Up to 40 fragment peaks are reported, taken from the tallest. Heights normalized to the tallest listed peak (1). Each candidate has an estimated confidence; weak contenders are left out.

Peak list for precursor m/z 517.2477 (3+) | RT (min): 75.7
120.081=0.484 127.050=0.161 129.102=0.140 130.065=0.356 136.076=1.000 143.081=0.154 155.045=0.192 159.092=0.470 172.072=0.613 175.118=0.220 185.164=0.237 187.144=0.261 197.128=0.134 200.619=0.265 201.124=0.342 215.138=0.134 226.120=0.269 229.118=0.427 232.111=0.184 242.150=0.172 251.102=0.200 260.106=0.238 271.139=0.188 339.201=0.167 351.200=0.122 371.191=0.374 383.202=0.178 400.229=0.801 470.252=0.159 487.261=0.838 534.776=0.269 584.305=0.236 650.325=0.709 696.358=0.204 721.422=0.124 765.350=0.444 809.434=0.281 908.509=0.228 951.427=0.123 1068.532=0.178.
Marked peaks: y1 (175.118); y3 (400.229); y3++ (200.619); y4 (487.261); y5 (650.325); y6 (765.350); y7 (951.427); b2 (143.081); b3 (242.150); b4 (371.191); y3-NH3 (383.202); internal VE-CO (201.124); internal PQ (226.120); internal VE (229.118); internal YS (251.102); immonium Y (136.076); immonium W (159.092)
Possible peptides:
1. AAVEVEWDYSPQR, probability 99%
Precursor mass error: +0.3 ppm | Bond coverage: 9 of 12 | Source protein: Ceruloplasmin (CP, P00450) | Protein positions: 737-749 | Observed mass: 1548.721 Da | Specificity: one end was not made by the enzyme | Residues the ladder does not order: V5-E6, P11-Q12

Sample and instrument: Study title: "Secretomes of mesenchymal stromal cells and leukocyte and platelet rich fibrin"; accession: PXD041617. Origin (species): Homo sapiens. The sample: material: L-PRF conditioned medium; extract: conditioned medium, 3 kDa ultrafiltration. Protease for the digest: trypsin. Precursors were fragmented using HCD; instrument: LTQ Orbitrap Elite.